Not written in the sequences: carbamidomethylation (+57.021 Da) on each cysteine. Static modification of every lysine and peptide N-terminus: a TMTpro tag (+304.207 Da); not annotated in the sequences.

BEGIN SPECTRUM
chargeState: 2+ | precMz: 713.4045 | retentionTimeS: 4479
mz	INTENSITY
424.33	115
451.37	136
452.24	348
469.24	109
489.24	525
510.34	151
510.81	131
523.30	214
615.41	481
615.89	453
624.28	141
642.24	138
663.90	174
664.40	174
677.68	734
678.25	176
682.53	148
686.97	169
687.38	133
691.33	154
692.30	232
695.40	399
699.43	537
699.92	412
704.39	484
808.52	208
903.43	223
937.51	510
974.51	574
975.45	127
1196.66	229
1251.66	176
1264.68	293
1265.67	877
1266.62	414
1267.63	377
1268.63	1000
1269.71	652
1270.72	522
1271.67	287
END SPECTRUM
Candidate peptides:
1) FATALEGSGLR, probability 99%
Modified residues: only the fixed ones
Calculated mass: 1424.7948 Da
Mass error: -0.3 ppm
Intensity explained: 30%
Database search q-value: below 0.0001
Labelled peaks: 489.24 is y5 | 903.43 is y9 | 974.51 is y10 | 452.24 is b1 | 523.30 is b2 | 624.28 is b3 | 695.40 is b4 | 808.52 is b5 | 937.51 is b6 | 1251.66 is b10 | 424.33 is a1 | 704.39 is prec-H2O++ | 975.45 is y10 isotope

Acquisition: Derived from Streptomyces formicae. Sample conditions: material: whole-cell biomass; medium: SFM agar; time: 5 days growth. Peptides were generated by digestion with trypsin. Measured on Orbitrap Eclipse (CID). Low-resolution MS/MS; allow 0.5 m/z on fragment masses.